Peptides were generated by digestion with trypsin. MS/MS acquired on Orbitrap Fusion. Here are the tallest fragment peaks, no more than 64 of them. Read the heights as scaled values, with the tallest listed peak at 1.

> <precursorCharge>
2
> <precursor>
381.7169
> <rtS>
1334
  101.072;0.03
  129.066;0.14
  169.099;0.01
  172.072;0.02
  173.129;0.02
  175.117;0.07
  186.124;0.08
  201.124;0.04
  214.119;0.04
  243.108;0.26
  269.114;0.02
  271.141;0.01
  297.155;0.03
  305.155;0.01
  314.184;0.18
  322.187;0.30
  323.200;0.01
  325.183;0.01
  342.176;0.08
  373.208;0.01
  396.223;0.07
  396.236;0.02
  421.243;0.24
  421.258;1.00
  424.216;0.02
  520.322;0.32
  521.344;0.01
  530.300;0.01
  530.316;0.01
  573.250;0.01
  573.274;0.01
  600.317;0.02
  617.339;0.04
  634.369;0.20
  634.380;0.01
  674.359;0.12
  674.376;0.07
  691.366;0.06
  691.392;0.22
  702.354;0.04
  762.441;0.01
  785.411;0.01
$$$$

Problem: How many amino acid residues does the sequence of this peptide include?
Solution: 7 residues in total.

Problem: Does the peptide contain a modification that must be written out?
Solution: No modification to report.

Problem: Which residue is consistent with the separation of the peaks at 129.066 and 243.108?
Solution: The gap equals 114.042 and corresponds to asparagine (N), which has a residue mass of 114.043.

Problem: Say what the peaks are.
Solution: 175.117 y1, 322.187 y2, 421.258 y3, 520.322 y4, 634.369 y5, 691.392 y6, 129.066 b2, 243.108 b3, 342.176 b4, 305.155 y2-NH3, 617.339 y5-NH3, 674.359 y6-NH3, 424.216 b5-NH3, 101.072 a2, 314.184 a4, 373.208 prec-NH3 2+, 172.072 int GN, 186.124 int NV-CO, 214.119 int NV, 271.141 int GNV

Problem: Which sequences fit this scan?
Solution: AGNVVFR
Probability: 0.99
Other contenders: nothing close